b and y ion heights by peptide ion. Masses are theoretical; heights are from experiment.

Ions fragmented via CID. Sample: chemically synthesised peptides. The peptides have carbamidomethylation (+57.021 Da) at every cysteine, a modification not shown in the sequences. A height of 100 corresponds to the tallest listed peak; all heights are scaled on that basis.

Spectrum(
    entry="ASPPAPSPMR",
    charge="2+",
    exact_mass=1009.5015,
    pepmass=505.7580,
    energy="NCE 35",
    MZ=np.array([426.72, 755.39, 587.30, 424.22, 490.24, 470.24, 852.44, 256.13, 658.33, 403.21, 353.18, 608.30, 836.40, 175.12, 378.20, 159.08, 521.27, 294.15, 329.67, 705.36, 306.16]),
    intensity=np.array([100, 2, 2, 1, 1, 1, 1, 1, 1, 1, 1, 1, 1, 1, 1, 1, 1, 1, 1, 1, 1]),
    ann=["y(8)^2", "y(7)", "y(5)", "b(5)", "y(4)", "y(9)^2", "y(8)", "b(3)", "y(6)", "y(3)", "b(4)", "b(7)", "b(9)", "y(1)", "y(7)^2", "b(2)", "b(6)", "y(5)^2", "y(6)^2", "b(8)", "y(2)"]
)

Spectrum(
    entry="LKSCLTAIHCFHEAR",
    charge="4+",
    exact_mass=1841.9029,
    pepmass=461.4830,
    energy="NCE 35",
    MZ=np.array([534.58, 570.77, 535.25, 621.30, 577.28, 478.71, 452.23, 677.84, 444.25, 444.56, 357.17, 414.53, 380.85, 319.48, 505.57, 410.18, 774.42, 375.20, 242.19, 602.33, 592.80, 490.24, 246.16, 489.25, 387.71, 329.22, 819.36, 512.26, 533.26, 342.19, 703.38, 330.17, 352.19, 395.54, 659.33, 175.12, 171.42, 273.79, 666.33, 256.63, 301.67, 801.37, 245.13, 887.50, 956.42, 220.45, 188.10, 1024.56]),
    intensity=np.array([100, 72, 68, 56, 49, 44, 43, 36, 23, 23, 17, 13, 12, 11, 11, 11, 10, 10, 9, 8, 8, 7, 7, 7, 6, 5, 5, 5, 4, 4, 4, 4, 4, 3, 3, 3, 3, 3, 2, 2, 2, 2, 2, 1, 1, 1, 1, 1]),
    ann=["y(13)^3", "y(9)^2", "y(8)^2", "y(10)^2", "y(14)^3", "y(7)^2", "y(11)^3", "y(11)^2", "b(8)^2", "b(11)^3", "y(8)^3", "y(10)^3", "y(9)^3", "y(7)^3", "y(12)^3", "y(6)^2", "b(7)", "y(3)", "b(2)", "b(5)", "b(10)^2", "b(12)^3", "y(2)", "b(4)", "b(7)^2", "b(3)", "y(6)", "y(4)", "b(13)^3", "b(9)^3", "b(6)", "y(5)^2", "b(6)^2", "b(10)^3", "y(5)", "y(1)", "y(4)^3", "y(6)^3", "b(11)^2", "y(4)^2", "b(5)^2", "y(13)^2", "b(4)^2", "b(8)", "y(7)", "y(5)^3", "y(3)^2", "b(9)"]
)

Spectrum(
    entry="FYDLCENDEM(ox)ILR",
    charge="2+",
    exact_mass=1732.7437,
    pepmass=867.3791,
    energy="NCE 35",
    MZ=np.array([1195.51, 1035.48, 906.43, 426.17, 1423.62, 1308.59, 792.39, 677.37, 1559.64, 828.32, 548.32, 699.28, 598.26, 401.29, 539.25, 1057.39, 712.31, 793.84, 1446.56, 288.20, 311.14, 654.80, 1333.47, 942.37, 1186.44, 518.24, 1586.68]),
    intensity=np.array([100, 71, 54, 48, 37, 27, 25, 19, 18, 15, 15, 14, 12, 11, 11, 11, 10, 10, 9, 9, 8, 7, 6, 6, 5, 2, 1]),
    ann=["y(9)", "y(8)", "y(7)", "b(3)", "y(11)", "y(10)", "y(6)", "y(5)", "b(12)", "b(6)", "y(4)", "b(5)", "y(9)^2", "y(3)", "b(4)", "b(8)", "y(11)^2", "y(12)^2", "b(11)", "y(2)", "b(2)", "y(10)^2", "b(10)", "b(7)", "b(9)", "y(8)^2", "y(12)"]
)

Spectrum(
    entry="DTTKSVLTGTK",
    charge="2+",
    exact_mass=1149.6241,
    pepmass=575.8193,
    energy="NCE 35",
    MZ=np.array([705.41, 518.31, 467.78, 833.51, 519.31, 618.38, 406.23, 417.26, 934.56, 305.18, 533.26, 745.41, 1004.53, 446.22, 632.33, 502.77, 217.08, 846.46, 248.16, 903.48, 318.13, 373.21, 452.24, 260.16, 423.73, 353.21, 267.13, 1035.60]),
    intensity=np.array([100, 66, 31, 27, 21, 19, 16, 14, 13, 9, 7, 4, 4, 3, 3, 3, 3, 2, 2, 2, 1, 1, 1, 1, 1, 1, 1, 1]),
    ann=["y(7)", "y(10)^2", "y(9)^2", "y(8)", "y(5)", "y(6)", "y(4)", "y(8)^2", "y(9)", "y(3)", "b(5)", "b(7)", "b(10)", "b(4)", "b(6)", "b(10)^2", "b(2)", "b(8)", "y(2)", "b(9)", "b(3)", "b(7)^2", "b(9)^2", "y(5)^2", "b(8)^2", "y(7)^2", "b(5)^2", "y(10)"]
)

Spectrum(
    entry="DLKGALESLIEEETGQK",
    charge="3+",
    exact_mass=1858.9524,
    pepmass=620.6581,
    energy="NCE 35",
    MZ=np.array([520.80, 857.43, 820.37, 585.32, 927.51, 764.89, 691.33, 714.37, 464.26, 933.45, 649.85, 433.24, 598.36, 332.19, 793.40, 562.28, 467.23, 814.43, 816.43, 1040.60, 727.40, 567.29, 523.77, 410.69, 275.17, 243.14, 485.27, 1169.64, 357.21, 723.87, 407.72, 346.17, 688.35, 364.20, 229.12, 631.81, 414.23, 1133.57, 217.12, 1046.54, 1585.80, 1298.68]),
    intensity=np.array([100, 86, 79, 71, 63, 62, 48, 47, 43, 33, 32, 31, 30, 30, 28, 28, 26, 20, 17, 16, 15, 13, 9, 8, 8, 7, 6, 5, 5, 4, 3, 3, 2, 2, 2, 2, 1, 1, 1, 1, 1, 1]),
    ann=["b(10)^2", "b(16)^2", "y(7)", "b(11)^2", "b(9)", "b(14)^2", "y(6)", "b(13)^2", "b(9)^2", "y(8)", "b(12)^2", "y(4)", "b(6)", "y(3)", "b(15)^2", "y(5)", "y(8)^2", "b(8)", "y(15)^2", "b(10)", "b(7)", "y(10)^2", "y(9)^2", "y(7)^2", "y(2)", "b(5)^2", "b(5)", "b(11)", "b(3)", "y(13)^2", "b(8)^2", "y(6)^2", "y(12)^2", "b(7)^2", "b(2)", "y(11)^2", "b(4)", "y(10)", "y(4)^2", "y(9)", "b(15)", "b(12)"]
)

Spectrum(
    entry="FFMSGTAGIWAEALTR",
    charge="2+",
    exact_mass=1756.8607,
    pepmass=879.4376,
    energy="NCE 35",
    MZ=np.array([846.45, 1016.55, 1087.59, 732.37, 660.37, 1332.69, 1245.66, 912.43, 959.53, 742.32, 589.33, 799.34, 1188.64, 460.29, 1098.51, 389.25, 1463.73, 1169.54, 671.29, 1298.59, 295.14, 1369.62, 1482.71, 276.17, 570.24, 513.22, 805.90, 1583.76, 426.18, 666.85, 623.33, 1610.80, 544.30, 480.27]),
    intensity=np.array([100, 86, 37, 31, 30, 26, 19, 19, 18, 17, 15, 15, 15, 13, 10, 9, 7, 7, 7, 7, 6, 5, 5, 4, 4, 3, 3, 3, 3, 2, 1, 1, 1, 1]),
    ann=["y(7)", "y(9)", "y(10)", "y(14)^2", "y(6)", "y(13)", "y(12)", "b(9)", "y(8)", "b(7)", "y(5)", "b(8)", "y(11)", "y(4)", "b(10)", "y(3)", "y(14)", "b(11)", "b(6)", "b(12)", "b(2)", "b(13)", "b(14)", "y(2)", "b(5)", "b(4)", "y(15)^2", "b(15)", "b(3)", "y(13)^2", "y(12)^2", "y(15)", "y(10)^2", "y(8)^2"]
)